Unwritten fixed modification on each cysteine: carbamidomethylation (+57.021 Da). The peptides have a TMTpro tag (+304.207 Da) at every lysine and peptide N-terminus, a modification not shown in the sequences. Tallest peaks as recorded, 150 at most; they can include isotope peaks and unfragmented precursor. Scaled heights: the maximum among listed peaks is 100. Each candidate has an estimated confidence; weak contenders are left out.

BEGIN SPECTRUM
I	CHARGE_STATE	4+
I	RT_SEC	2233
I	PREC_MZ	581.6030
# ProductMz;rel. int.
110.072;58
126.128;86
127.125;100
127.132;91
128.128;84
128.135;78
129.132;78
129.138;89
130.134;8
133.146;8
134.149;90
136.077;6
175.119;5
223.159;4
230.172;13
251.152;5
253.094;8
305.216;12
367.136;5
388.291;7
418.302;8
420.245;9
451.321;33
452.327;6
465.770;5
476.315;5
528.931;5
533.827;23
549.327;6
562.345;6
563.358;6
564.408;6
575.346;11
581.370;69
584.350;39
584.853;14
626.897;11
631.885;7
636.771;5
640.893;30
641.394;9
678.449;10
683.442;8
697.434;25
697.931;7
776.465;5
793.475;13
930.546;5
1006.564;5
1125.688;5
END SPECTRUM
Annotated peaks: imm. H (110.072), reporter (126.128), reporter (127.125), reporter (127.132), reporter (128.128), reporter (128.135), reporter (129.132), reporter (129.138), reporter (130.134), reporter (133.146), reporter (134.149), int. LH-CO (223.159), int. LH (251.152), int. HD (253.094), tag ion (305.216), int. HDN (367.136), b_1 (420.245), y_1 (451.321), y_1 iso1 (452.327), y_5++ (465.770), b_3++ (476.315), b_4++ (533.827), b_9+++ (549.327), y_2 (564.408), b_5-H2O++ (575.346), b_5++ (584.350), b_5++ iso1 (584.853), b_6-H2O++ (631.885), b_6++ (640.893), b_6++ iso1 (641.394), y_3 (678.449), b_7++ (697.434), b_7++ iso1 (697.931), y_4-NH3 (776.465), y_4 (793.475), y_5 (930.546)
Match: DVKDTILHDNLK (99%)
Mods: only the fixed ones; Monoisotopic mass: 2322.3729 Da; Precursor error: +4.3 ppm; Matched intensity: 87%; Bond coverage: 10 of 11; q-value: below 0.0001; Source protein: Guanine nucleotide-binding protein subunit alpha-13 (Gna13, P27601); Order taken from the database: V2-K3

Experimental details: Sample from Mus musculus. Conditions of this sample: material: medial prefrontal cortex. The proteins underwent trypsin digestion. MS/MS acquired on Orbitrap Fusion Lumos.